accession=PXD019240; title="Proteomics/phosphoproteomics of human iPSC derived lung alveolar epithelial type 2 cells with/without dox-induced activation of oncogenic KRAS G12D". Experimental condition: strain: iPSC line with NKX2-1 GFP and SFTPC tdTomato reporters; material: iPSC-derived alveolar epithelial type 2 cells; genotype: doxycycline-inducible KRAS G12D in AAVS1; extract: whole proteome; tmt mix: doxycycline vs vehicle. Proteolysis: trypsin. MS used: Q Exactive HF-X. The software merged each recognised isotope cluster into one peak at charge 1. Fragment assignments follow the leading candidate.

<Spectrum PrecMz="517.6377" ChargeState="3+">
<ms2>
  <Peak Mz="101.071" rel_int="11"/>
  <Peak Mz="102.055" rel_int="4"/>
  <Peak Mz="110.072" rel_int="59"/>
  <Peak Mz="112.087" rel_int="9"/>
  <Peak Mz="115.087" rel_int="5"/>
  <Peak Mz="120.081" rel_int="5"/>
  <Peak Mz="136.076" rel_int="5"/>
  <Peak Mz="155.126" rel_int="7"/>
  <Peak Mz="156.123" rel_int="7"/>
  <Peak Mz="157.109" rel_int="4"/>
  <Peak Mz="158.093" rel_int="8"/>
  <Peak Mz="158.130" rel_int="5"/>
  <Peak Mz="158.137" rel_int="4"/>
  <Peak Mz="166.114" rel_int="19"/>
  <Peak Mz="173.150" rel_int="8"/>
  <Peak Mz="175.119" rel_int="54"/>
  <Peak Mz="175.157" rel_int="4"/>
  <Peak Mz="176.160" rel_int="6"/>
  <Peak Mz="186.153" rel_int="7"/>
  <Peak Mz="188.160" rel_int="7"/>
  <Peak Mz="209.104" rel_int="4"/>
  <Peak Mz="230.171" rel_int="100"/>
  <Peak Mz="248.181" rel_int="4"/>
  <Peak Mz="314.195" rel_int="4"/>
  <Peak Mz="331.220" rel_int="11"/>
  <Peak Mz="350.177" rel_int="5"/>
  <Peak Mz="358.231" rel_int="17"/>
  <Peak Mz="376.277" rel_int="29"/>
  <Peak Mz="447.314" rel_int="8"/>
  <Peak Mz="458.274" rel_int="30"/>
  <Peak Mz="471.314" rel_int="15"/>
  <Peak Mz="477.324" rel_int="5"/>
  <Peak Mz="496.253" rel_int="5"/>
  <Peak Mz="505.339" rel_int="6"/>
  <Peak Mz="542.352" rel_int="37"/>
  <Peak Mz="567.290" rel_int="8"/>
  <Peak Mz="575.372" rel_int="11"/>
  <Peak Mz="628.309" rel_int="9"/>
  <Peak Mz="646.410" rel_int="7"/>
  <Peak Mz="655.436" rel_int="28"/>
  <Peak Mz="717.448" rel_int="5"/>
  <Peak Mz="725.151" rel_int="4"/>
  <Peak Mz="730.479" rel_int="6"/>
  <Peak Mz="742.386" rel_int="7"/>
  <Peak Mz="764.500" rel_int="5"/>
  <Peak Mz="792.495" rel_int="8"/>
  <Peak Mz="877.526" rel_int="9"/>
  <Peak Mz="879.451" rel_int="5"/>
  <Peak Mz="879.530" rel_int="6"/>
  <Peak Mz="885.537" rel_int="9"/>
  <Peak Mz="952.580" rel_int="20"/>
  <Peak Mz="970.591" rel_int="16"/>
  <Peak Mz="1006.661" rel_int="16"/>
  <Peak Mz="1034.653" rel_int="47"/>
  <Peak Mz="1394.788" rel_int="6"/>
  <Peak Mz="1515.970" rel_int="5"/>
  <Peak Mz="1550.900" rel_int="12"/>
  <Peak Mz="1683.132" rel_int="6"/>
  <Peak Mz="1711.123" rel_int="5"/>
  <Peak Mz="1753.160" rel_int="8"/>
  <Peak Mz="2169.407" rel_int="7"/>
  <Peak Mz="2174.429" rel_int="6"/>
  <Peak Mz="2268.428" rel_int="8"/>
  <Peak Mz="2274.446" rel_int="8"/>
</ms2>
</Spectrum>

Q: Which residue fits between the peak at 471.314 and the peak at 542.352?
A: That is a gap of 71.038, so it matches alanine (A) (residue mass 71.037).

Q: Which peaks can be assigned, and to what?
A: 175.119 -> y1 | 331.220 -> y2 | 166.114 -> y2²⁺ | 358.231 -> b1 | 471.314 -> b2 | 542.352 -> b3 | 655.436 -> b4 | 792.495 -> b5 | 157.109 -> y1-H2O | 158.093 -> y1-NH3 | 314.195 -> y2-NH3 | 742.386 -> y6-NH3 | 879.451 -> y7-NH3 | 764.500 -> a5 | 1550.900 -> p | 101.071 -> immonium Q | 102.055 -> immonium E | 110.072 -> immonium H | 112.087 -> immonium R-NH3 | 230.171 -> cleaved tag

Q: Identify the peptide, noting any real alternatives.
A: (+229.16)-QIALHAELDRR
Confidence in the match: secure